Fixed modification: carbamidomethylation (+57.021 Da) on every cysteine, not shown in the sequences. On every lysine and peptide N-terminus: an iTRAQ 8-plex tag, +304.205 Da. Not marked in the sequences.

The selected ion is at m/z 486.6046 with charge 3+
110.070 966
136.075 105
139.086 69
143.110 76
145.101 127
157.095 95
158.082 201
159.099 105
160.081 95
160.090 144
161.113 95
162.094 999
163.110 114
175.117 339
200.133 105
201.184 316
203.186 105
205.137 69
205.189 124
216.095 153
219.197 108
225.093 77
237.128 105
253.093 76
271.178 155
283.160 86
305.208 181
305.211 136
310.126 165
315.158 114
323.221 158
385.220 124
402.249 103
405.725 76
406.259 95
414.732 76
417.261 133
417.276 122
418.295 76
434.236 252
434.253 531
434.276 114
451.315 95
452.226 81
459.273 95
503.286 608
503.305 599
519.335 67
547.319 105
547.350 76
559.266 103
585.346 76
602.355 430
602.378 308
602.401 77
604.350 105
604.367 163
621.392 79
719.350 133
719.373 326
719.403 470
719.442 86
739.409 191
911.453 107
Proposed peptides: {"ELGDHVTNLR": "99%"}
Molecular formula: C55[13C]7H104N19[15N]O20 | Monoisotopic mass: 1456.7941 Da | Precursor error: -1.5 ppm | Intensity explained: 37% | Backbone bonds with an ion: 8 of 9 | Source protein: Ferritin heavy chain (FTH1, Q2MHN2) | Species: Felis catus | Stretches of unproven order: N8-L9
Fragment annotation:
110.070  immonium H
503.286  y4
434.253  b1
602.355  y5
175.117  y1
719.373  b4
739.409  y6
604.367  b3
271.178  y2-NH3
305.211  intact tag
385.220  y3-NH3
911.453  y8
402.249  y3
406.259  a1
585.346  y5-NH3
519.335  a2

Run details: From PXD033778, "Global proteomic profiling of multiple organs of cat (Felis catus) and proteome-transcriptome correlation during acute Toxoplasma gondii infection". Derived from Felis catus. Sample conditions: time: 7 days post-infection. Proteolysis: trypsin. MS/MS acquired on TripleTOF 5600.